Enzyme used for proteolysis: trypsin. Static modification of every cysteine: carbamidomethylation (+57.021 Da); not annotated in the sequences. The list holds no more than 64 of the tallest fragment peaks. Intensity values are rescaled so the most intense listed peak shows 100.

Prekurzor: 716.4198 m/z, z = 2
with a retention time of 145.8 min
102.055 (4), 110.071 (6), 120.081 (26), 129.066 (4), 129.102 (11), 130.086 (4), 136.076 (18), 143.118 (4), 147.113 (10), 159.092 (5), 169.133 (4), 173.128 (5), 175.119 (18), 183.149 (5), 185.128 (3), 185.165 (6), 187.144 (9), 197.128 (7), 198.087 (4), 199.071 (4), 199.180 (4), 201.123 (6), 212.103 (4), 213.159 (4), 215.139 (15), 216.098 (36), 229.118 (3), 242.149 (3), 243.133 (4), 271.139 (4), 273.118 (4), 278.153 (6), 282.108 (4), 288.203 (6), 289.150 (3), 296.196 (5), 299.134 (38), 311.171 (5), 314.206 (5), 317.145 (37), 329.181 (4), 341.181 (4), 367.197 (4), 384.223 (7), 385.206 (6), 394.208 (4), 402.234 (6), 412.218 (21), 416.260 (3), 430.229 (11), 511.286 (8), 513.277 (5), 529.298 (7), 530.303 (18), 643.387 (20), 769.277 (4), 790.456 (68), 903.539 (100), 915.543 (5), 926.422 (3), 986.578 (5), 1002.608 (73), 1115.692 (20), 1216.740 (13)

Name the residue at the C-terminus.
Residue: arginine (R).

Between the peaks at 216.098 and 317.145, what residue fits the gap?
It works out to 101.047, which fits threonine (T) (residue mass 101.048).

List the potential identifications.
TNTLVIFINQIR
Estimated probability: 0.99

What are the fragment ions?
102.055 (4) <unassigned>, 110.071 (6) <unassigned>, 120.081 (26) <imm(F)>, 129.066 (4) <unassigned>, 129.102 (11) <unassigned>, 130.086 (4) <unassigned>, 136.076 (18) <unassigned>, 143.118 (4) <unassigned>, 147.113 (10) <unassigned>, 159.092 (5) <unassigned>, 169.133 (4) <unassigned>, 173.128 (5) <unassigned>, 175.119 (18) <y1>, 183.149 (5) <unassigned>, 185.128 (3) <unassigned>, 185.165 (6) <int(LV-CO)>, 187.144 (9) <int(TL-CO)>, 197.128 (7) <int(TL-H2O)>, 198.087 (4) <b2-H2O>, 199.071 (4) <b2-NH3>, 199.180 (4) <unassigned>, 201.123 (6) <unassigned>, 212.103 (4) <unassigned>, 213.159 (4) <int(LV)>, 215.139 (15) <int(TL)>, 216.098 (36) <b2>, 229.118 (3) <unassigned>, 242.149 (3) <int(QI)>, 243.133 (4) <unassigned>, 271.139 (4) <unassigned>, 273.118 (4) <unassigned>, 278.153 (6) <unassigned>, 282.108 (4) <unassigned>, 288.203 (6) <y2>, 289.150 (3) <a3>, 296.196 (5) <int(TLV-H2O)>, 299.134 (38) <b3-H2O>, 311.171 (5) <int(NTL-H2O)>, 314.206 (5) <int(TLV)>, 317.145 (37) <b3>, 329.181 (4) <int(NTL)>, 341.181 (4) <unassigned>, 367.197 (4) <unassigned>, 384.223 (7) <unassigned>, 385.206 (6) <unassigned>, 394.208 (4) <unassigned>, 402.234 (6) <a4>, 412.218 (21) <b4-H2O>, 416.260 (3) <y3>, 430.229 (11) <b4>, 511.286 (8) <b5-H2O>, 513.277 (5) <y4-NH3>, 529.298 (7) <b5>, 530.303 (18) <y4>, 643.387 (20) <y5>, 769.277 (4) <unassigned>, 790.456 (68) <y6>, 903.539 (100) <y7>, 915.543 (5) <unassigned>, 926.422 (3) <unassigned>, 986.578 (5) <unassigned>, 1002.608 (73) <y8>, 1115.692 (20) <y9>, 1216.740 (13) <y10>